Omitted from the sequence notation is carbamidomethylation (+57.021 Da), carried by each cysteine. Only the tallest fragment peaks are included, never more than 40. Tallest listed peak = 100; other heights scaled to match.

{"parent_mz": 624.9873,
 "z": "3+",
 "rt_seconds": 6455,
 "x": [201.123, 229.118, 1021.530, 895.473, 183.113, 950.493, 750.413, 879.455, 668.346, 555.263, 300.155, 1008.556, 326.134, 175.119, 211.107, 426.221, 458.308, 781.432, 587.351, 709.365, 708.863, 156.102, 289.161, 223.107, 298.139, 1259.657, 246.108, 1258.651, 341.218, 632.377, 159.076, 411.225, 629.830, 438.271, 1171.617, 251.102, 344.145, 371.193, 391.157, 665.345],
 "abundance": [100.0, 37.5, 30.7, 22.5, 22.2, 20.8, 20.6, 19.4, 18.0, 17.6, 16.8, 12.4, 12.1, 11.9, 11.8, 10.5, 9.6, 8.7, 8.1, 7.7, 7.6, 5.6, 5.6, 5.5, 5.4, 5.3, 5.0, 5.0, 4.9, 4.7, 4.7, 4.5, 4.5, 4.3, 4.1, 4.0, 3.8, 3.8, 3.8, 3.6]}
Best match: EVDISASYLNLIEHNR
Assignment confidence: confident
Molecular formula: C81H129N23O28
Calculated monoisotopic mass: 1871.9377 Da
Bonds covered: 14 of 15
Protein: Transcriptional regulator, putative (SPO1022, Q5LUN1)
Neutral mass: 1871.940 Da
Peak annotations:
175.12: y1
289.16: y2
426.22: y3
555.26: y4
668.35: y5
781.43: y6
895.47: y7
1008.56: y8
1171.62: y9
1258.65: y10
629.83: y10^2
665.35: y11^2
708.86: y12^2
229.12: b2
344.15: b3
211.11: b2-18
326.13: b3-18
201.12: a2
159.08: internal-SA
223.11: internal-SY-28
246.11: internal-SAS
251.10: internal-SY
341.22: internal-LNL
709.37: y12^2 iso1
1259.66: y10 iso1
Likely also present: DIAAEYEALVR (2+), giving b3 300.16, b4 371.19, y4 458.31, y5 587.35, y6 750.41, y7 879.46, y8 950.49, y9 1021.53

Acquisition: Organisms in this study: Alteromonas macleodii and Ruegeria pomeroyi DSS-3. Sample conditions: strain: DSS-3; material: cells; medium: acetate. The digest was prepared with trypsin. Measured on Orbitrap Fusion.